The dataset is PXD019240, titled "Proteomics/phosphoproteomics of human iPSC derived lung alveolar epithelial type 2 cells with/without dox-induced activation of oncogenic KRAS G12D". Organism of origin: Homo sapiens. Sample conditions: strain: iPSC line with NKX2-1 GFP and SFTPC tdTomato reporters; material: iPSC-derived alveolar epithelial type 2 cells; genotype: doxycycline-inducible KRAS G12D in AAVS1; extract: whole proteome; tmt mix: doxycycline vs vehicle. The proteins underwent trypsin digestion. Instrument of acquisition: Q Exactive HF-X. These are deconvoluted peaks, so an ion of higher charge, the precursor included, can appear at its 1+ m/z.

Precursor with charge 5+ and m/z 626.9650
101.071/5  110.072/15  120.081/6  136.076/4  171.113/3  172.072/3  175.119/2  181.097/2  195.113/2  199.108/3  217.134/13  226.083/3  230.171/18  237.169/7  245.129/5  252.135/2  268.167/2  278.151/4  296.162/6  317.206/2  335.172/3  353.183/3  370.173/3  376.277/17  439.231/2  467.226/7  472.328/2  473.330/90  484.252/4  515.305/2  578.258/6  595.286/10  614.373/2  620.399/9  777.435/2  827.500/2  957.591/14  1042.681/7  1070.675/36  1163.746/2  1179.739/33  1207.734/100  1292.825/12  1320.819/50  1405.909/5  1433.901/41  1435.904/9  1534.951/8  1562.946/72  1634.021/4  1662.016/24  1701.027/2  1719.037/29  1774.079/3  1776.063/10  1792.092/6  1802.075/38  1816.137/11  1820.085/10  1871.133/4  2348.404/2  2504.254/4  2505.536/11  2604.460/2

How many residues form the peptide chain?
Its length is 24 residues.

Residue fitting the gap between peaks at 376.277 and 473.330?
Spacing 97.053 -> proline (P), residue mass 97.053.

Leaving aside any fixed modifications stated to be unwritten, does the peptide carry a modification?
Yes - a TMT 6/10/11-plex tag on the N-terminus, a TMT 6/10/11-plex tag on K6 and a TMT 6/10/11-plex tag on K24.

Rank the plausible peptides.
[TMT6plex]-GQAGGK[TMT6plex]LHIIEVGTPPTGNQPFPK[TMT6plex]
Confidence: very high, 99%

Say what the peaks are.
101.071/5[immonium Q]  110.072/15[immonium H]  120.081/6[immonium F]  136.076/4[unknown]  171.113/3[TP-CO internal]  172.072/3[GN internal]  175.119/2[unknown]  181.097/2[TP-H2O internal]  195.113/2[PP internal]  199.108/3[TP internal]  217.134/13[PF-CO internal]  226.083/3[unknown]  230.171/18[tag ion]  237.169/7[y2++]  245.129/5[PF internal]  252.135/2[unknown]  268.167/2[unknown]  278.151/4[TPP-H2O internal]  296.162/6[TPP internal]  317.206/2[unknown]  335.172/3[unknown]  353.183/3[GTPP internal]  370.173/3[PTGN internal]  376.277/17[y1]  439.231/2[unknown]  467.226/7[PPTGN internal]  472.328/2[unknown]  473.330/90[y2]  484.252/4[unknown]  515.305/2[unknown]  578.258/6[unknown]  595.286/10[PPTGNQ internal]  614.373/2[unknown]  620.399/9[y3]  777.435/2[unknown]  827.500/2[unknown]  957.591/14[b6]  1042.681/7[a7]  1070.675/36[b7]  1163.746/2[unknown]  1179.739/33[a8]  1207.734/100[b8]  1292.825/12[a9]  1320.819/50[b9]  1405.909/5[a10]  1433.901/41[b10]  1435.904/9[unknown]  1534.951/8[a11]  1562.946/72[b11]  1634.021/4[a12]  1662.016/24[b12]  1701.027/2[b13-H2O]  1719.037/29[b13]  1774.079/3[unknown]  1776.063/10[unknown]  1792.092/6[a14]  1802.075/38[b14-H2O]  1816.137/11[unknown]  1820.085/10[b14]  1871.133/4[unknown]  2348.404/2[unknown]  2504.254/4[unknown]  2505.536/11[unknown]  2604.460/2[unknown]